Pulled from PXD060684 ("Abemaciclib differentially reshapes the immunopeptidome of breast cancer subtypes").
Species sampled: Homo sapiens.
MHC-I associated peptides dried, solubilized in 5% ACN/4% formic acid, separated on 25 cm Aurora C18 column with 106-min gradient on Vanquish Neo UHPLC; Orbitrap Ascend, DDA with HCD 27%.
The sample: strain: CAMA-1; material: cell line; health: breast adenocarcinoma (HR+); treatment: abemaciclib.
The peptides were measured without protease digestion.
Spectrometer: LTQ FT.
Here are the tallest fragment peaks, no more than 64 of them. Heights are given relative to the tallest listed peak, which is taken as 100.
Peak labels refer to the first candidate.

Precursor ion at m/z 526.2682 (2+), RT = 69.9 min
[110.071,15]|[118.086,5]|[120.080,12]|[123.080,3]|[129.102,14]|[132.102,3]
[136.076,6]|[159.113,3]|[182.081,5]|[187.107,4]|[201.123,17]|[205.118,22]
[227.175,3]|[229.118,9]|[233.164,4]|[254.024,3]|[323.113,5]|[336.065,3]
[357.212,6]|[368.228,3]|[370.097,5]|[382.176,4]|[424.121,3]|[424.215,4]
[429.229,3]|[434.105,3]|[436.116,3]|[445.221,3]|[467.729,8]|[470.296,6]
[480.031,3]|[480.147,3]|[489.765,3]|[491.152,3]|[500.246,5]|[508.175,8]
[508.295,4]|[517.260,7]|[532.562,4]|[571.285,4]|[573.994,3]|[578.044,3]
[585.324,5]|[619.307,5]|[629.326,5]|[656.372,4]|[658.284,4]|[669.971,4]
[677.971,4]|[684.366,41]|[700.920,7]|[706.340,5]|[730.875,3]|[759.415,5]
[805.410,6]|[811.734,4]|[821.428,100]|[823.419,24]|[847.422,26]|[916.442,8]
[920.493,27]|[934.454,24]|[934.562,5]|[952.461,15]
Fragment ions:
mz,ion
847.422,b(7)
823.419,y(7)
934.454,b(8)
205.118,y(2)
201.123,a(2)
952.461,y(8)
120.080,imm F
229.118,b(2)
916.442,b(8)-H2O
467.729,b(8) 2+
517.260,parent-H2O 2+
470.296,b(4)
357.212,b(3)
805.410,y(7)-H2O
118.086,y(1)
585.324,b(5)
424.215,b(7) 2+
187.107,y(2)-H2O
Hits:
* VEKIDFDSV (very strong, 99%)
Elemental formula: C47H74N10O17
Monoisotopic mass: 1050.5233 Da
Precursor mass error: -1.4 ppm
Share of listed intensity explained: 37%
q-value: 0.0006
Residues whose order the peaks leave open: F6-D7